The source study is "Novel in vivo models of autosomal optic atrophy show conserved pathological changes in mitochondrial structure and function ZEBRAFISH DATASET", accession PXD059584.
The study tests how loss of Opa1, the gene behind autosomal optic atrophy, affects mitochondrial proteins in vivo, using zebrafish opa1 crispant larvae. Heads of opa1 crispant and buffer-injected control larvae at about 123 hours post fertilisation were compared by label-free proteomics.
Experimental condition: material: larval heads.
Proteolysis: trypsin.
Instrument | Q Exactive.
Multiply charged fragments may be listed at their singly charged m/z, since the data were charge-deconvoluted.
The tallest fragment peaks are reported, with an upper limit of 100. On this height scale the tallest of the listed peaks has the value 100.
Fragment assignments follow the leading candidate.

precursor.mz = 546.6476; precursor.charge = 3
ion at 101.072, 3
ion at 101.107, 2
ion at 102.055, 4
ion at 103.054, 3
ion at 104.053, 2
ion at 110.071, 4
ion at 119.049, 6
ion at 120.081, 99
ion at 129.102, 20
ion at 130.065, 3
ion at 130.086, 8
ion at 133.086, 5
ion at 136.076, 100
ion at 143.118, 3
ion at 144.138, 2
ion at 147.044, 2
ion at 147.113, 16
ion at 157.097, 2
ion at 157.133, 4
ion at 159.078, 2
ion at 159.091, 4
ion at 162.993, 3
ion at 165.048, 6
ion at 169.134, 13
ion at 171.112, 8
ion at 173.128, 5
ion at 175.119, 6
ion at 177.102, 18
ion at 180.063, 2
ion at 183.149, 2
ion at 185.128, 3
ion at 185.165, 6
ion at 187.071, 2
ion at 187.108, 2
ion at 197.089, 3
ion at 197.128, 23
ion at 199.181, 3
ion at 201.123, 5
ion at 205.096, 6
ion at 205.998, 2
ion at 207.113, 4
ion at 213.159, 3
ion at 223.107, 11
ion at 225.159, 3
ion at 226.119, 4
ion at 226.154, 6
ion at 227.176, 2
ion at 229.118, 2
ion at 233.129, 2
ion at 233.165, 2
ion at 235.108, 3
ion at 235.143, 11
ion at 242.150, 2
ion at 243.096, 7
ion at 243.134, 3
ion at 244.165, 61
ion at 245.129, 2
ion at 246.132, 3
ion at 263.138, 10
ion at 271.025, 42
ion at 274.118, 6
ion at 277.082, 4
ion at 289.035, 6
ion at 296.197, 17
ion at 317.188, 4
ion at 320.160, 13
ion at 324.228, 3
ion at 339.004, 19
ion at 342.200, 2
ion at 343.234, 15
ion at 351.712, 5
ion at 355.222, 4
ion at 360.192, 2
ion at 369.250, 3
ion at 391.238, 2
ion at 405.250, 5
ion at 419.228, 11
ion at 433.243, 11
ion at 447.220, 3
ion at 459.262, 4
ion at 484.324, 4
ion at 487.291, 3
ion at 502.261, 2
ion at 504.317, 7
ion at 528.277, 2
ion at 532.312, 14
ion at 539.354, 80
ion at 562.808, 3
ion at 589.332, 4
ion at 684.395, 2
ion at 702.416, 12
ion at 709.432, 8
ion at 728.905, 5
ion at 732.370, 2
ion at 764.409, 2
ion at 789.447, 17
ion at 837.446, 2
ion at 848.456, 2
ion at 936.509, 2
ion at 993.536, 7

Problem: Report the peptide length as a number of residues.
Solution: 15 residues in total.

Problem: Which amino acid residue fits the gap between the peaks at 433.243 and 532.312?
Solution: Between the peaks lies a gap of 99.069, matching valine (V), for which the residue mass is 99.068.

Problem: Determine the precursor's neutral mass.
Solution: The m/z less the proton mass (1.00728), all multiplied by 3, is 1636.921 Da.

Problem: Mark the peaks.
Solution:
Y immonium: 136.076
F immonium: 120.081
y5: 539.354
y2: 244.165
internal PV: 197.128
y1-H2O: 129.102
internal GF-CO: 177.102
internal PVV: 296.197
y7: 789.447
y1: 147.113
y3: 343.234
b5: 532.312
internal PV-CO: 169.134
internal GVY: 320.160
b7: 702.416
internal VY-CO: 235.143
b4: 433.243
internal GVYV: 419.228
internal VY: 263.138
b2: 171.112
y1-NH3: 130.086
y9: 993.536
a5: 504.317
y2-H2O: 226.154
internal GF: 205.096
internal VI-CO: 185.165
y6 2+: 351.712
a4: 405.250
internal FS-CO: 207.113
internal YPVV: 459.262
a2: 143.118
internal FS: 235.108
internal VI: 213.159
internal SYPV: 447.220
internal YPV: 360.192
b9: 936.509
K immonium: 101.107
internal GV: 157.097

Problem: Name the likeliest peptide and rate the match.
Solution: LGVYVIGFSYPVVPK, 0.99

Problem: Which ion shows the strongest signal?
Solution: Ion Y immonium is the peak at m/z 136.076: the immonium ion of tyrosine.

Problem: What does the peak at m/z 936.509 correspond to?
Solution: m/z 936.509 = b9; the first 9 residues (LGVYVIGFS), charge 1+.

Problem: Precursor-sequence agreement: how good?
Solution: The computed m/z is 546.6482; the error is therefore -1.2 ppm.

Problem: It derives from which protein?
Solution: 2-amino-3-ketobutyrate coenzyme A ligase, mitochondrial (gcat, Q6NWC4), residues 408 to 422.